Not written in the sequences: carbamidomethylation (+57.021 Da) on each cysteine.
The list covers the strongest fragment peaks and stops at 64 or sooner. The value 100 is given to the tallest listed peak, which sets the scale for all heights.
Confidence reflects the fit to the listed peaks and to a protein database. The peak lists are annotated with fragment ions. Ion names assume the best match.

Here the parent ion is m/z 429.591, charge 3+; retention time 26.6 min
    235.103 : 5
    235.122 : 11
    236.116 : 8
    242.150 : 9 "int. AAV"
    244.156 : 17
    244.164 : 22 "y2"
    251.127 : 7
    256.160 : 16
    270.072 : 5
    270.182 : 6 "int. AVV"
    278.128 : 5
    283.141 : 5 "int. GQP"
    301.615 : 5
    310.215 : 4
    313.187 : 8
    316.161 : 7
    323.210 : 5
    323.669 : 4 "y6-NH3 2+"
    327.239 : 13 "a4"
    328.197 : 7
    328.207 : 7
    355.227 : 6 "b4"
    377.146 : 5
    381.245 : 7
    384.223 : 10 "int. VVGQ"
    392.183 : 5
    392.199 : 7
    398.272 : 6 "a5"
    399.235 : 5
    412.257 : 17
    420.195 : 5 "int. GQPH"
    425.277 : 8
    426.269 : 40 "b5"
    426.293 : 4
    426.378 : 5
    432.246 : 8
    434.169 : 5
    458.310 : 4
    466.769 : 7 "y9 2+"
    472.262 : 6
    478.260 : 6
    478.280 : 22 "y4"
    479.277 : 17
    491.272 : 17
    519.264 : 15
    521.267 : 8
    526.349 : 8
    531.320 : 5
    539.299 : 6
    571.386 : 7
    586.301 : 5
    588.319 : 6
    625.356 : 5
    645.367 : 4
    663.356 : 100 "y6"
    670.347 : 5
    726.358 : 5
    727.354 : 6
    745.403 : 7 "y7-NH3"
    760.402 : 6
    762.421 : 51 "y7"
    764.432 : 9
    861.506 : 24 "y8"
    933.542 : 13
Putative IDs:
1) VALAAVVGQPHPK [99%]
Mods: none
Calculated monoisotopic mass: 1285.7507 Da
Backbone bonds with an ion: 6 of 12
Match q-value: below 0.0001
Protein's organism: Caulobacter vibrioides

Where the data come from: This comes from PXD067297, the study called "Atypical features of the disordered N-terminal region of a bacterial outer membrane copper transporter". The sample comes from Caulobacter vibrioides NA1000. The sample: strain: NA1000; medium: PYE. The peptides come from proteins digested with trypsin. Instrument for these spectra: timsTOF Pro.